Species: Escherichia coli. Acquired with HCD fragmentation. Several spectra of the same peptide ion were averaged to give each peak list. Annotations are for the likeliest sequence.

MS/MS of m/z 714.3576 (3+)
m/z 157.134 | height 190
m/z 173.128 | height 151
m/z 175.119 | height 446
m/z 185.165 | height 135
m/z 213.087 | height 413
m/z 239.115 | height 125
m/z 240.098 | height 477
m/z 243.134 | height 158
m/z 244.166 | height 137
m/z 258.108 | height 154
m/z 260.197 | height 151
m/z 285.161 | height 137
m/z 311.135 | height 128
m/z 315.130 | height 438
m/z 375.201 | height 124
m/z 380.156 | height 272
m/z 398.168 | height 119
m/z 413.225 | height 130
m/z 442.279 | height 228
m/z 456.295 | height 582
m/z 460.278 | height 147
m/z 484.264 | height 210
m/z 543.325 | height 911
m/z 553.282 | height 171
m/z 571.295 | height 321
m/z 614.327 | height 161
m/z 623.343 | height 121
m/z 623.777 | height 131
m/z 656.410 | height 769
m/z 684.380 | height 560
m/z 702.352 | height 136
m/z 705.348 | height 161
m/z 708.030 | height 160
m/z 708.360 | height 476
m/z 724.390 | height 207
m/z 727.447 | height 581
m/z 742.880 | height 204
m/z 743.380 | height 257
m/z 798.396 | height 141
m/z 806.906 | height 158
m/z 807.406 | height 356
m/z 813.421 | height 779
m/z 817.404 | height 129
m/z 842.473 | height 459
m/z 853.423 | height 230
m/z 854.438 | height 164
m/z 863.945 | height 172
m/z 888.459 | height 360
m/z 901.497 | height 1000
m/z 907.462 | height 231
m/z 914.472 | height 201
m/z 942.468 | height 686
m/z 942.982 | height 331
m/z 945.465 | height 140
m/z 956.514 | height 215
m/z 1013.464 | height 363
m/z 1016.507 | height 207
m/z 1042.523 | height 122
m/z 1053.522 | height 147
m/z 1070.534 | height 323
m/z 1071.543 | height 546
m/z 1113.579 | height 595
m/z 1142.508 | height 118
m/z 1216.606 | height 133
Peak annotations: y(1) +R = 175.12, y(4) +PAI = 456.30, y(5) +S = 543.33, y(6) +L = 656.41, y(7) +A = 727.45, y(8) +D = 842.47, y(9) +N = 956.51, y(10) +N[Deamidated] = 1071.54, b(3) +RQQ = 413.23, b(4) +A = 484.26, b(5) +S = 571.30, b(6) +L = 684.38, b(7) +E = 813.42, b(8) +E = 942.47, b(5)-18 = 553.28, a(8) = 914.47, p-18^3 = 708.36, EQ-18 internal = 240.10, LE internal = 243.13, EQ internal = 258.11
Candidate: RQQASLEEQN[Deamidated]NDALSPAIR (confidence 0.80); or RQQASLEEQNN[Deamidated]DALSPAIR (confidence 0.20)